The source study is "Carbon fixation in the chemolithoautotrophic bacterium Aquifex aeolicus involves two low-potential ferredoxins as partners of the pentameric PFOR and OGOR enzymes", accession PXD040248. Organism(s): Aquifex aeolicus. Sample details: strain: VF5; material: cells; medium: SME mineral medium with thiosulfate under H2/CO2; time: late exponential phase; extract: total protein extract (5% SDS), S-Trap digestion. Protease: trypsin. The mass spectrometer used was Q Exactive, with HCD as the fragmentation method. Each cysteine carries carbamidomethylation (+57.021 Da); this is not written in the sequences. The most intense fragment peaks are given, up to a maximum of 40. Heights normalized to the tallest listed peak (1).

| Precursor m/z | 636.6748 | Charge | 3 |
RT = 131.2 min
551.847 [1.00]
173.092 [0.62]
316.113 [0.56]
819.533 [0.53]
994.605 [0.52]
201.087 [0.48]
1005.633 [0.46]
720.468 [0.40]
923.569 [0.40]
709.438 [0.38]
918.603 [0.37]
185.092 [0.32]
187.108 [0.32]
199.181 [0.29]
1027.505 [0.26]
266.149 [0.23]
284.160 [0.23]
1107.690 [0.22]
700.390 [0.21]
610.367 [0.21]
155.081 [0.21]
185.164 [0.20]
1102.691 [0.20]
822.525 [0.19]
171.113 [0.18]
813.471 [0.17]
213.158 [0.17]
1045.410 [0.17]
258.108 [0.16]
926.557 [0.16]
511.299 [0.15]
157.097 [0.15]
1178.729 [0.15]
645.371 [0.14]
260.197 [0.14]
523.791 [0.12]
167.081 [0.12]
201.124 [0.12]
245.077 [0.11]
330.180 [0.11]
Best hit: AEDVEGEALATLVVNHIK
Match confidence: near certain, 99%
Lower-ranked matches: none in contention
Mods: none
Elemental formula: C83H138N22O29
Calculated monoisotopic mass: 1907.0000 Da
Precursor mass error: +1.3 ppm
Explained intensity: 38%
Cleavages seen: 11 of 17
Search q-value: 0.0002
Observed mass: 1907.003 Da
Fragment matches:
  260.197 y2
  511.299 y4
  610.367 y5
  709.438 y6
  822.525 y7
  923.569 y8
  994.605 y9
  1107.690 y10
  1178.729 y11
  201.087 b2
  316.113 b3
  173.092 a2
  258.108 internal GEA